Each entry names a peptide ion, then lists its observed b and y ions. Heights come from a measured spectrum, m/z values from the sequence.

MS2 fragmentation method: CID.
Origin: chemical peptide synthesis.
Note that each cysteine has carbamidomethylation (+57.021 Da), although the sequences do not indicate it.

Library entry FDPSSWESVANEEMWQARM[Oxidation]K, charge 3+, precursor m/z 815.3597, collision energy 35
261.147 15 <y4 2+>
263.103 90 <b2>
294.148 12 <y2>
325.176 15 <y5 2+>
360.155 23 <b3>
418.216 16 <y6 2+>
447.187 16 <b4>
450.249 13 <y3>
521.286 37 <y4>
534.219 47 <b5>
548.257 13 <y8 2+>
649.345 38 <y5>
669.800 83 <y10 2+>
705.319 133 <y11 2+>
720.299 82 <b6>
754.853 58 <y12 2+>
798.369 351 <y13 2+>
835.424 81 <y6>
849.341 40 <b7>
862.890 224 <y14 2+>
955.930 273 <y15 2+>
966.465 36 <y7>
999.446 279 <y16 2+>
1035.442 116 <b9>
1042.962 84 <y17 2+>
1075.965 50 <b18 2+>
1091.488 1000 <y18 2+>
1095.507 17 <y8>
1106.479 32 <b10>
1149.002 59 <y19 2+>
1149.483 130 <b19 2+>
1220.522 75 <b11>
1338.593 13 <y10>
1609.647 3 <b14>
1795.727 2 <b15>

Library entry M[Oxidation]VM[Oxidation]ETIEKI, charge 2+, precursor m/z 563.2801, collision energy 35
247.111 146 <b2>
260.197 376 <y2>
302.189 15 <y5 2+>
389.239 260 <y3>
394.146 196 <b3>
440.228 38 <y7 2+>
489.762 85 <y8 2+>
497.733 438 <b8 2+>
502.324 198 <y4>
523.189 203 <b4>
603.371 128 <y5>
624.237 161 <b5>
732.414 257 <y6>
737.321 213 <b6>
866.363 1000 <b7>
879.449 558 <y7>
978.518 55 <y8>
994.458 127 <b8>

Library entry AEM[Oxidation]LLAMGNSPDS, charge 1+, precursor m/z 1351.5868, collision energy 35
405.162 10 <y4>
461.206 89 <b4>
519.205 15 <y5>
574.291 158 <b5>
576.226 52 <y6>
645.328 370 <b6>
707.266 549 <y7>
776.368 469 <b7>
778.304 262 <y8>
833.390 213 <b8>
891.388 34 <y9>
947.432 204 <b9>
1004.472 18 <y10>
1034.464 1000 <b10>
1131.517 22 <b11>
1151.507 52 <y11>
1246.544 232 <b12>

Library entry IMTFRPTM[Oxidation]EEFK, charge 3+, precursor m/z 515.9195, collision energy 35
147.113 1 <y1>
212.116 1 <y3 2+>
245.132 108 <b2>
294.181 53 <y2>
325.178 2 <b5 2+>
346.180 12 <b3>
350.155 1 <y5 2+>
423.224 4 <y3>
424.228 3 <b7 2+>
449.205 4 <y7 2+>
493.248 2 <b4>
527.255 14 <y8 2+>
552.266 2 <y4>
562.267 1 <b9 2+>
600.790 92 <y9 2+>
626.789 26 <b10 2+>
651.313 1000 <y10 2+>
699.302 3 <y5>
700.323 4 <b11 2+>
716.834 195 <y11 2+>
746.402 1 <b6>
800.349 2 <y6>
847.449 4 <b7>
897.402 2 <y7>

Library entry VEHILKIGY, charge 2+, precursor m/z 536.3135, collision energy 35
182.081 27 <y1>
229.118 14 <b2>
239.103 44 <y2>
240.134 2 <b4 2+>
297.186 1 <y5 2+>
352.187 28 <y3>
360.724 2 <b6 2+>
366.177 148 <b3>
417.266 17 <b7 2+>
422.258 1000 <y7 2+>
445.777 33 <b8 2+>
479.261 104 <b4>
480.282 90 <y4>
486.779 61 <y8 2+>
592.345 67 <b5>
593.366 243 <y5>
706.450 174 <y6>
720.440 32 <b6>
833.524 51 <b7>
843.509 68 <y7>
890.546 33 <b8>
972.551 2 <y8>

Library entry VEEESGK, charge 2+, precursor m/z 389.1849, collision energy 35
147.113 18 <y1>
204.134 8 <y2>
229.118 397 <b2>
275.129 7 <y5 2+>
291.166 47 <y3>
358.161 32 <b3>
420.209 70 <y4>
487.203 18 <b4>
549.251 1000 <y5>
574.235 9 <b5>
631.257 12 <b6>
678.294 227 <y6>

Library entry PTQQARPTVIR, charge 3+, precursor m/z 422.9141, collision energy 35
175.119 31 <y1>
199.108 101 <b2>
244.663 1 <y4 2+>
288.203 5 <y2>
293.190 21 <y5 2+>
327.166 23 <b3>
341.685 162 <b6 2+>
371.240 59 <y6 2+>
387.271 13 <y3>
406.759 155 <y7 2+>
440.735 5 <b8 2+>
455.225 20 <b4>
470.788 319 <y8 2+>
488.319 8 <y4>
490.270 32 <b9 2+>
526.262 160 <b5>
534.817 1000 <y9 2+>
546.812 17 <b10 2+>
585.341 966 <y10 2+>
585.372 966 <y5>
682.363 8 <b6>
779.416 1 <b7>
812.510 1 <y7>
880.464 1 <b8>
940.569 1 <y8>
979.532 5 <b9>

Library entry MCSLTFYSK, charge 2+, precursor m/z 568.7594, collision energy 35
234.145 34 <y2>
292.078 283 <b2>
323.166 1 <y5 2+>
379.110 60 <b3>
397.208 63 <y3>
423.224 4 <y7 2+>
492.194 22 <b4>
503.239 173 <y8 2+>
544.277 122 <y4>
593.242 12 <b5>
645.324 200 <y5>
740.311 16 <b6>
758.408 132 <y6>
845.440 1000 <y7>
903.374 14 <b7>
990.406 7 <b8>
1005.471 218 <y8>

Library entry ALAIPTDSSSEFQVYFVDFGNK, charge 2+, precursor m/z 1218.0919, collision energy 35
369.250 16 <b4>
465.246 56 <y4>
466.302 16 <b5>
567.350 4 <b6>
580.273 93 <y5>
679.341 49 <y6>
682.338 22 <y11 2+>
682.377 22 <b7>
769.409 21 <b8>
790.375 19 <y13 2+>
826.409 165 <y7>
856.441 18 <b9>
877.407 11 <y15 2+>
934.921 12 <y16 2+>
943.473 34 <b10>
989.473 267 <y8>
1033.971 1000 <y18 2+>
1072.516 73 <b11>
1088.541 131 <y9>
1090.513 198 <y19 2+>
1126.031 28 <y20 2+>
1182.573 61 <y21 2+>
1219.584 5 <b12>
1347.643 56 <b13>
1363.668 109 <y11>
1446.711 125 <b14>
1492.711 35 <y12>
1579.743 43 <y13>
1609.774 72 <b15>
1666.775 50 <y14>
1753.807 63 <y15>
1756.843 46 <b16>
1855.911 38 <b17>
1868.834 11 <y16>
1969.881 19 <y17>
1970.938 28 <b18>

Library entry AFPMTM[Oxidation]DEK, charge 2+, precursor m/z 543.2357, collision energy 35
219.113 38 <b2>
276.155 25 <y2>
316.166 2 <b3>
320.136 1 <y5 2+>
385.657 1 <y6 2+>
391.182 4 <y3>
434.183 1000 <y7 2+>
447.206 2 <b4>
507.717 6 <y8 2+>
538.218 2 <y4>
548.254 1 <b5>
639.265 5 <y5>
695.289 3 <b6>
770.306 7 <y6>
810.316 12 <b7>
867.359 204 <y7>
939.359 5 <b8>